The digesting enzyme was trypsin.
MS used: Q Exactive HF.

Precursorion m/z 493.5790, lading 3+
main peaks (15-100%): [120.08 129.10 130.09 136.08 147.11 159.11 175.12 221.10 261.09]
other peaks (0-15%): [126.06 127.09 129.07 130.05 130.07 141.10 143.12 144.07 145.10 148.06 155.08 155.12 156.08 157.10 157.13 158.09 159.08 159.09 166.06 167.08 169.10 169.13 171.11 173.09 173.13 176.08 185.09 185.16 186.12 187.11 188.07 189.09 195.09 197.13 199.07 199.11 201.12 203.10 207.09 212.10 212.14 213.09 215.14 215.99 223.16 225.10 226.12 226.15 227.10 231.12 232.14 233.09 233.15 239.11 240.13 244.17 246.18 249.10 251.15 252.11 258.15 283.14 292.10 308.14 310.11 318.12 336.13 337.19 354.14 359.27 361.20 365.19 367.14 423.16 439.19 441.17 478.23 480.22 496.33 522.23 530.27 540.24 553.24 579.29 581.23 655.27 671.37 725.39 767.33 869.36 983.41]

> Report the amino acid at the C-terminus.
The residue is lysine (K).

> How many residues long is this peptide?
It has 13 residues.

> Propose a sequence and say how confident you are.
DTHSVDVDNHIVK
Estimated probability: 99%

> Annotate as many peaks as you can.
- 129.10: y1-H2O
- 130.09: y1-NH3
- 147.11: y1
- 354.14: b3
- 655.27: b6
- 441.17: b4
- 522.23: b5-H2O
- 336.13: b3-H2O
- 725.39: y6
- 246.18: y2
- 983.41: b9
- 359.27: y3
- 423.16: b4-H2O
- 540.24: b5
- 199.07: b2-H2O
- 869.36: b8
- 189.09: a2
- 496.33: y4